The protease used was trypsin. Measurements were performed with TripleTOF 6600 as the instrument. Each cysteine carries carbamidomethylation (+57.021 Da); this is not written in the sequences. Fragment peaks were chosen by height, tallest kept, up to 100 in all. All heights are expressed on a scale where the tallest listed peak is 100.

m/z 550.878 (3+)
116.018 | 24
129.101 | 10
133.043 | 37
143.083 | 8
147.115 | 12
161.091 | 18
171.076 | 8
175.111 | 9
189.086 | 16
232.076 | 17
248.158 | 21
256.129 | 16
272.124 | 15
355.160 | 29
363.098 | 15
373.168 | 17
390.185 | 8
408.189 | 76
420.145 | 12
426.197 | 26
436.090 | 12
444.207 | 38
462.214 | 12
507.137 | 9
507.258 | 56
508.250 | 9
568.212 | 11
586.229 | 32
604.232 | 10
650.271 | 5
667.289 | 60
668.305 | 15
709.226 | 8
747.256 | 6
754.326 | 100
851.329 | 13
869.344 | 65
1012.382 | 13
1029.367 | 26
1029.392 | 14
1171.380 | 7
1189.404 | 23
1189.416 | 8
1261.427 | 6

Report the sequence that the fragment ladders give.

The precursor ion (m/z 550.878, charge 3+) has a neutral mass of 1649.612 Da.

For the y series, read from the C-terminus and start from water plus a proton (19.018):
y1 147.115: +128.097 = K
y2 248.158: +101.043 = T
y3 408.189: +160.031 = C(+57.02)
y4 507.258: +99.069 = V
y5 667.289: +160.031 = C(+57.02)
y6 754.326: +87.037 = S
y7 869.344: +115.018 = D
y8 1029.392: +160.048 = C(+57.02)
y9 1189.416: +160.024 = C(+57.02)
The whole peptide (MH+) lies 461.20 above the last y ion, matching an unread stretch

The b ions, taken from the N-terminus, build up from a proton (1.007):
b2 189.086: +188.079 = a gap that may be G + M, or S + T (this step gives no order)
b? 462.214: +273.128 = a gap that may be C(+57.02) + L/I, or S + W (this step gives no order)

These steps get as far as <gap 188.079><gap 273.128>CCDSCVCTK, leaving the gaps open.

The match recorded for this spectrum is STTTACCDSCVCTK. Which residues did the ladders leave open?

188.079 Da is ST, whose residues add up to 188.080.
273.128 Da is TTA, whose residues add up to 273.132.
Its calculated mass is 1649.615 Da, and the precursor gives 1649.612.

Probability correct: 99%
Interpreted peaks: y1-H2O = 129.10; imm(C(cam)) = 133.04; y1 = 147.12; a2 = 161.09; b2-H2O = 171.08; b2 = 189.09; int. AC = 232.08; y2 = 248.16; b3-H2O = 272.12; int. CDS = 363.10; b4-H2O = 373.17; y3-H2O = 390.19; y3 = 408.19; b5-H2O = 444.21; b5 = 462.21; y4 = 507.26; b6-H2O = 604.23; y5-NH3 = 650.27; y5 = 667.29; y6 = 754.33; y7-H2O = 851.33; y7 = 869.34; y8 = 1029.39; y9-H2O = 1171.38; y9 = 1189.42